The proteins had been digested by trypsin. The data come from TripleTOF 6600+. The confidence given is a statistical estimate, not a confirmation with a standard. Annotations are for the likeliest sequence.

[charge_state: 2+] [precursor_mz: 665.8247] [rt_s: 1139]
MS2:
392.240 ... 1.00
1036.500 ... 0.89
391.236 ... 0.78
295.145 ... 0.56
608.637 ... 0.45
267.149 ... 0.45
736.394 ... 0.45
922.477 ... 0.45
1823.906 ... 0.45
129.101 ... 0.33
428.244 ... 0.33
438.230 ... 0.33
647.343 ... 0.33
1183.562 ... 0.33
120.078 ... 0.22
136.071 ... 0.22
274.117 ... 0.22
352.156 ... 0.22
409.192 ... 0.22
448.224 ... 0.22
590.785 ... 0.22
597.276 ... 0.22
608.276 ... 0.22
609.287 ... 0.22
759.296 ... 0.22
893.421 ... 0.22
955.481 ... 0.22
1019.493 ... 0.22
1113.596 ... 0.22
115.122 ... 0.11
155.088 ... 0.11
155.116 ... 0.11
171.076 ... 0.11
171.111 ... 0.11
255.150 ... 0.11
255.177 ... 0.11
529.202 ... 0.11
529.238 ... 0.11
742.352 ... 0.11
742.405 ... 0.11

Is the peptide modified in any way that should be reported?
None.

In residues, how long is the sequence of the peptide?
A total of 11 residues.

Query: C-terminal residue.
Lysine (K).

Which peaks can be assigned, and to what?
438.230 is y3 +YQK, 736.394 is y6 +ANI, 922.477 is y8 +DA, 1036.500 is y9 +N, 1183.562 is y10 +F, 295.145 is b2 +FF, 409.192 is b3 +N, 893.421 is b8, 129.101 is y1-H2O, 1019.493 is y9-NH3, 267.149 is a2

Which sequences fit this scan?
1) FFNDAANIYQK: 99%

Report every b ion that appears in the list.
b2, b3 and b8.

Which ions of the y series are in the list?
y3, y6, y8, y9 and y10.

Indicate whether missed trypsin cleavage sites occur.
The peptide contains none.